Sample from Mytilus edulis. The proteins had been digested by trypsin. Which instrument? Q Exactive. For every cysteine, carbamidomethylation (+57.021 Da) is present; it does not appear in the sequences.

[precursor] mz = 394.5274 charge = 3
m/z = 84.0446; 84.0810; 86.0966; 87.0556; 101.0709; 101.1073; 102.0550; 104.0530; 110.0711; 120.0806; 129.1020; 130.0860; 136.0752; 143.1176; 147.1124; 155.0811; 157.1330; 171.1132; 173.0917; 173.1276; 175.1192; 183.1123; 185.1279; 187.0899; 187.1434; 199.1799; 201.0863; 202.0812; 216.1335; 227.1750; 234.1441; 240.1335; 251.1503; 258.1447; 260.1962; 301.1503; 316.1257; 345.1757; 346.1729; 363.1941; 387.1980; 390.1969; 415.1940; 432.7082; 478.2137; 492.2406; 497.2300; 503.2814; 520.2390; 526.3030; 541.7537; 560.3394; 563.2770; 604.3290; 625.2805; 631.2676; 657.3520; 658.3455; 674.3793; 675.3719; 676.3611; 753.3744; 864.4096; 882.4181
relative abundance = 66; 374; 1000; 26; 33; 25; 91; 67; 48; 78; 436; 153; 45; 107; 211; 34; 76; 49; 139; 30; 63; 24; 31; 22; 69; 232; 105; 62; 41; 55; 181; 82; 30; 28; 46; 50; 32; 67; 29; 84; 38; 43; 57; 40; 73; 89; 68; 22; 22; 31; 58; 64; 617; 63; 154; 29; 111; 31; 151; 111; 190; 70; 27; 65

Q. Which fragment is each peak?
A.
y1 +K: 147.1124
y2 +S: 234.1441
y4 +DE: 478.2137
y5 +F: 625.2805
y6 +K: 753.3744
y7 +E: 882.4181
y9^2 +AE: 541.7537
b2 +VA: 171.1132
y1-H2O: 129.1020
y1-NH3: 130.0860
y2-H2O: 216.1335
y3-H2O: 345.1757
y3-H2O^2: 173.0917
y7-H2O: 864.4096
y7-H2O^2: 432.7082
y8-H2O^2: 497.2300
a2: 143.1176
int(EKFD): 520.2390
immonium E-H2O: 84.0446
immonium K-NH3: 84.0810
immonium K: 101.1073
immonium E: 102.0550
immonium F: 120.0806

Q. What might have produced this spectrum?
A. VAEEKFDESK
Match confidence: 99%